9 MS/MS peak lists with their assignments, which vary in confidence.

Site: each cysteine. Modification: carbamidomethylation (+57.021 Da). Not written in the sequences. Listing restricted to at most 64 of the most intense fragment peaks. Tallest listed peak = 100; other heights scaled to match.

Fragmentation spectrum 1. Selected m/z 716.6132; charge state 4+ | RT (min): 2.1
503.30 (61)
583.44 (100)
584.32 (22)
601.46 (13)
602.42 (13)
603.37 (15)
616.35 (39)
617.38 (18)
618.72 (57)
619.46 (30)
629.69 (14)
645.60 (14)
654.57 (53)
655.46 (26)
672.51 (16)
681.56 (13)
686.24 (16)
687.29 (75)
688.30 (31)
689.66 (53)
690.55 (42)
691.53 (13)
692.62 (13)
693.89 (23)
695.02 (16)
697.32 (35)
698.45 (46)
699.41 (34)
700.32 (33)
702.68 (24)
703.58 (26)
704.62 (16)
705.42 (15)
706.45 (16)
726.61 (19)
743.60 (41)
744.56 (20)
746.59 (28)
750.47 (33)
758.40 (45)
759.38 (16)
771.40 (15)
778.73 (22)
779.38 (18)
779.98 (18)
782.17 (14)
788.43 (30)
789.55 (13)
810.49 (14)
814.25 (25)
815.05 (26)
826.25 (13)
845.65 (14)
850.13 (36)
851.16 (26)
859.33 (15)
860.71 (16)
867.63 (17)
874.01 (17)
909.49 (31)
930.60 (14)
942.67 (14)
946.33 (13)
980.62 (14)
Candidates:
* [Formyl]-MSHLAELVANAAAAINQASDVAALDNVR [moderate]
Peak identities: 503.30 is y4+; 616.35 is y5+; 687.29 is y6+; 758.40 is y7+; 743.60 is y14++; 850.13 is y17++; 942.67 is y19++; 697.32 is b6+; 810.49 is b7+; 909.49 is b8+; 583.44 is b11++; 654.57 is b13++; 689.66 is b14++; 746.59 is b15++; 867.63 is b17++; 617.38 is y5+ isotope; 688.30 is y6+ isotope; 759.38 is y7+ isotope

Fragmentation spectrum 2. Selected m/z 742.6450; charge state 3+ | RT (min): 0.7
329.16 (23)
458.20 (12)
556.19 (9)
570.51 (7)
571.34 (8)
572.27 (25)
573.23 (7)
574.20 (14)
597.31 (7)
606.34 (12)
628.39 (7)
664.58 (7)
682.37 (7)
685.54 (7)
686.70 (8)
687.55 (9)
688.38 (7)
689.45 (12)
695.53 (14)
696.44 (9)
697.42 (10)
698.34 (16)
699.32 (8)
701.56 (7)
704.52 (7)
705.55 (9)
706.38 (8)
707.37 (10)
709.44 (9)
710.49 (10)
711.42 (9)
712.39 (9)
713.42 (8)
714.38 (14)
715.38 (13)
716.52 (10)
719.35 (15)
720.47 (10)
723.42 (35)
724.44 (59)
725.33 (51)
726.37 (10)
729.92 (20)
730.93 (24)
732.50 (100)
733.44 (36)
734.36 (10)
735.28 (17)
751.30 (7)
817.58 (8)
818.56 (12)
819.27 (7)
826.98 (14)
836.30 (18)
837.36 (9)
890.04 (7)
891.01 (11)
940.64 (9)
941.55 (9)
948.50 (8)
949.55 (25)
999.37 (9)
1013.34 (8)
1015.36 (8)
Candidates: not identified

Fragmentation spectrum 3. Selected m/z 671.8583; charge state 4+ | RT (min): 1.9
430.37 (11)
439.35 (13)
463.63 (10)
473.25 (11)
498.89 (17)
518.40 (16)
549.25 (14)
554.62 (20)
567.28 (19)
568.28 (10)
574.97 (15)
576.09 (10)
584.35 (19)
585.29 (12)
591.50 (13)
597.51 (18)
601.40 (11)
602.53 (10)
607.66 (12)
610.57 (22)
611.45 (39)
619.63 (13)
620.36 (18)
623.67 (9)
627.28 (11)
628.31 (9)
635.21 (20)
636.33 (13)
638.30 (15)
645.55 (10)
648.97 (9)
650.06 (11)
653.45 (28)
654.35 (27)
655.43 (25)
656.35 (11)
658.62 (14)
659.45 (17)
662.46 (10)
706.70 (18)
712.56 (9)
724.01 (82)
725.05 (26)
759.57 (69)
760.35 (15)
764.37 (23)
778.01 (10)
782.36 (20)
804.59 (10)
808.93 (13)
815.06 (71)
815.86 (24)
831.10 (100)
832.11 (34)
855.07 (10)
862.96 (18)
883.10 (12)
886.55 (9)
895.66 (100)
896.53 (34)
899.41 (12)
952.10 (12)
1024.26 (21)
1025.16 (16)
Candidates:
* EIPQVAGSLEE[Methyl]ALNALDLDREFLK [very weak]
* EIPQVAGSLE[Methyl]EALNALDLDREFLK [very weak]
Too few site-determining ions to place the modification firmly.
Peak identities (top candidate): 724.01 is y12++; 759.57 is y13++; 831.10 is y14++; 895.66 is y15++; 952.10 is y16++; 815.06 is y22+++; 567.28 is b5+; 638.30 is b6+; 782.36 is b8+; 883.10 is b17++; 549.25 is b5-H2O+; 764.37 is b8-H2O+; 568.28 is b5+ isotope

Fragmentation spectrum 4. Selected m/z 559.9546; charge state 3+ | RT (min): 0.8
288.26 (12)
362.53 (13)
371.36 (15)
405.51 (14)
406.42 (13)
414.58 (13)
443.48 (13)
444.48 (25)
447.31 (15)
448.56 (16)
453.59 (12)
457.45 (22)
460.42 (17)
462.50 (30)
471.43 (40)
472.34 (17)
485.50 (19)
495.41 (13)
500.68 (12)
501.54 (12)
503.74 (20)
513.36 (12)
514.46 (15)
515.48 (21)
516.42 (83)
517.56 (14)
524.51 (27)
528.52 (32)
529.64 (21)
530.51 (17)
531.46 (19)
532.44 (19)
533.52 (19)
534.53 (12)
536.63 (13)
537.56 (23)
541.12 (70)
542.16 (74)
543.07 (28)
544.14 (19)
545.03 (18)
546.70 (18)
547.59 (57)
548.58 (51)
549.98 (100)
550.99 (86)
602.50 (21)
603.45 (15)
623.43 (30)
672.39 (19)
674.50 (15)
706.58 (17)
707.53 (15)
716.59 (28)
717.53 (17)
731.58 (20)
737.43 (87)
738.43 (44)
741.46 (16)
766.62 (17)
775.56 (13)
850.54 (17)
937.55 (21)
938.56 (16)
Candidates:
* KHQ[Deamidated]FAQSLNYEIAK [weak]
* KHQFAQ[Deamidated]SLNYEIAK [weak]
Too few site-determining ions to place the modification firmly.
Peak identities (top candidate): 460.42 is y4+; 623.43 is y5+; 737.43 is y6+; 850.54 is y7+; 937.55 is y8+; 533.52 is y9++; 775.56 is y13++; 542.16 is b4+; 741.46 is b6+; 371.36 is b6++; 471.43 is b8++; 528.52 is b9++; 674.50 is b11++; 766.62 is b13++ or y13-H2O++; 543.07 is b4+ isotope; 738.43 is y6+ isotope; 938.56 is y8+ isotope

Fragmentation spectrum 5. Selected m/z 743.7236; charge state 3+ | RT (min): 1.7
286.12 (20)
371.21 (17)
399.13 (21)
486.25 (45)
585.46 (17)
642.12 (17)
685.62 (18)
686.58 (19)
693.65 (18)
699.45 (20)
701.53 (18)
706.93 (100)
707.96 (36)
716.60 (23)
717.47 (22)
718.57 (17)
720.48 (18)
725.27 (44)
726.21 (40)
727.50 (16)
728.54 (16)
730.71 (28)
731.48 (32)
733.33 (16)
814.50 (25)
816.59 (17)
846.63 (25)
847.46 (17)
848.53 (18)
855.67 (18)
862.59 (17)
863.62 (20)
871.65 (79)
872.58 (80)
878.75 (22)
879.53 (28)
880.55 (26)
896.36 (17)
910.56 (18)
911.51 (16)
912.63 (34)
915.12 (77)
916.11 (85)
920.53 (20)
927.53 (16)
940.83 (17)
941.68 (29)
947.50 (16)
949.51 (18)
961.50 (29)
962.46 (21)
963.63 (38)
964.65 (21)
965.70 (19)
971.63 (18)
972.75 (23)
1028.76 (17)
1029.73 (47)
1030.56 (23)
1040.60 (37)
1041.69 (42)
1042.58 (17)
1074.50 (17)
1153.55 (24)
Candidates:
* GLDLSPTNELLIDESLIGW[Oxidation]K [moderate]
Peak identities: 848.53 is y7+; 963.63 is y8+; 716.60 is y12++; 872.58 is y15++; 916.11 is y16++; 972.75 is y17++; 286.12 is b3+; 399.13 is b4+; 486.25 is b5+; 927.53 is b9+; 1040.60 is b10+; 1153.55 is b11+; 912.63 is b17++; 964.65 is y8+ isotope

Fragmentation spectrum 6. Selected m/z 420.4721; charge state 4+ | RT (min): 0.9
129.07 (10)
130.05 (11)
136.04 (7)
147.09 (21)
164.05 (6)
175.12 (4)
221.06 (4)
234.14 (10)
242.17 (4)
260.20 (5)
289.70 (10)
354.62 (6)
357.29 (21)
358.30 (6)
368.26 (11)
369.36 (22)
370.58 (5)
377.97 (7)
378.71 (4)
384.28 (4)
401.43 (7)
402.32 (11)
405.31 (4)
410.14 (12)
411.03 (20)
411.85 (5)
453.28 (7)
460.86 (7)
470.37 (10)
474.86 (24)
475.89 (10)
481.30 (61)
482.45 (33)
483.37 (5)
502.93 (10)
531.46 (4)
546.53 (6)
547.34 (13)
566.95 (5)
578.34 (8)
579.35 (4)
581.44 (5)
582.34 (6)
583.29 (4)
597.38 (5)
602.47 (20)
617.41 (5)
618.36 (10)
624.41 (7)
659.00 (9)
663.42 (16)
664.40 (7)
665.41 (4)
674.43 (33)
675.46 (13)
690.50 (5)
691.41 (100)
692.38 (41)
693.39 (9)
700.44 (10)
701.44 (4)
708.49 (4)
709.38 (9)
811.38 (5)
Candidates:
* [Delta:H(2)C(2)]-VEVRDDAHLAALESK [strong]
Matched intensity: 25%
Peak identities: 147.09 is y1+; 234.14 is y2+; 547.34 is y5+; 618.36 is y6+; 470.37 is y9++; 663.42 is y12++; 811.38 is b7+; 474.86 is b8++; 531.46 is b9++; 566.95 is b10++; 602.47 is b11++; 659.00 is b12++; 129.07 is y1-H2O+; 130.05 is y1-NH3+; 357.29 is y7-H2O++

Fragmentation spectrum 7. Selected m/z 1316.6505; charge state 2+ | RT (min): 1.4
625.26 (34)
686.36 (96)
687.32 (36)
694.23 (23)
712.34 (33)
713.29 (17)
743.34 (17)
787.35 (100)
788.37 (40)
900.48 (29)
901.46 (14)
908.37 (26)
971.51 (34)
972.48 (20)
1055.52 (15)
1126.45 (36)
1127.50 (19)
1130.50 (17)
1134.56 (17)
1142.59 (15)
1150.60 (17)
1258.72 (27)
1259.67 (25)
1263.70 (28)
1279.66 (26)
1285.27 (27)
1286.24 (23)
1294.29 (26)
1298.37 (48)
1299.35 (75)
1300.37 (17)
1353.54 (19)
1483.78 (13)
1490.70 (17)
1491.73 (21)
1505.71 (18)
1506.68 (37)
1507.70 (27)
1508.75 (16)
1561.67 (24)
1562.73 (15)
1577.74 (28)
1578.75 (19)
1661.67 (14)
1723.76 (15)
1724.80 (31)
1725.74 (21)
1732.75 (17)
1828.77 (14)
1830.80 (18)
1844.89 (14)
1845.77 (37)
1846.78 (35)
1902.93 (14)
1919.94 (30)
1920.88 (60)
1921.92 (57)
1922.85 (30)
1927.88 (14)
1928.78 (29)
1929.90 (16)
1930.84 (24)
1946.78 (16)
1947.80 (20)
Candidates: no reliable match

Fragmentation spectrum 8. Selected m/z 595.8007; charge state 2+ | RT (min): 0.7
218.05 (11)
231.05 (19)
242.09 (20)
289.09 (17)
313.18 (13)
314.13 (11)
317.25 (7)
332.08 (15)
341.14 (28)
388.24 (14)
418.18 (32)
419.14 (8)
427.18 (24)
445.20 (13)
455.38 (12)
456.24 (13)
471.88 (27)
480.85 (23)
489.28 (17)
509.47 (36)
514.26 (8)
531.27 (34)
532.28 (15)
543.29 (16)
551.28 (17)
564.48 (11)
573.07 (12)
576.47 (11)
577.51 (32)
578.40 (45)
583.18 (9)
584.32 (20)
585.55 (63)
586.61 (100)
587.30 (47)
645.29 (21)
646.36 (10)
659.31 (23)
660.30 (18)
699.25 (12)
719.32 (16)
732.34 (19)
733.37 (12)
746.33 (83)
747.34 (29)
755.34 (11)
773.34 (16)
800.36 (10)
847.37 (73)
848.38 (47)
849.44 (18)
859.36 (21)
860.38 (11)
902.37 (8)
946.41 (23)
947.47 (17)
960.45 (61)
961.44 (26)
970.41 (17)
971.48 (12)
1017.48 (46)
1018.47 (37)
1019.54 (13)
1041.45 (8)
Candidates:
* TQ[Deamidated]TLSQLENR [very strong]
Matched intensity: 38%
Peak identities: 289.09 is y2+; 418.18 is y3+; 531.27 is y4+; 659.31 is y5+; 746.33 is y6+; 859.36 is y7+; 960.45 is y8+; 480.85 is y8++; 231.05 is b2+; 332.08 is b3+; 445.20 is b4+; 773.34 is b7+; 902.37 is b8+; 427.18 is b4-H2O+; 755.34 is b7-H2O+; 586.61 is p-H2O++; 419.14 is y3+ isotope; 747.34 is y6+ isotope; 860.38 is y7+ isotope; 961.44 is y8+ isotope

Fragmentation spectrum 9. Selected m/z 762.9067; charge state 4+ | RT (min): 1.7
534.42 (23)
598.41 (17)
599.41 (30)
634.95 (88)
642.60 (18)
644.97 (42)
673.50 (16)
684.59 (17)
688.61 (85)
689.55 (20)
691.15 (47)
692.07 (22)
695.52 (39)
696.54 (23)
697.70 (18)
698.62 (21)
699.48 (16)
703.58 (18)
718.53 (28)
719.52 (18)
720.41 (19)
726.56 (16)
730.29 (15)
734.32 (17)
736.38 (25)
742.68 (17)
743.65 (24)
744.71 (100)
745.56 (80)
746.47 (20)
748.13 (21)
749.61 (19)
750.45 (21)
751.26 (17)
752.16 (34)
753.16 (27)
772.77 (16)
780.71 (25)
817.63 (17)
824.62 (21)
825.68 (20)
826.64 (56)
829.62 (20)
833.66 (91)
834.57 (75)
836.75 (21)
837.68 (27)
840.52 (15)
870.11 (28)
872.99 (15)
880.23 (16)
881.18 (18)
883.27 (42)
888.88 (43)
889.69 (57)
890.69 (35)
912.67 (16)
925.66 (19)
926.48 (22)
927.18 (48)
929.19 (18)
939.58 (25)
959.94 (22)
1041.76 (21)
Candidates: no confident match

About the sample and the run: Protease for the digest: trypsin. Acquired on LTQ Orbitrap Velos. Fragments were measured at unit resolution, so match them within 0.5 m/z.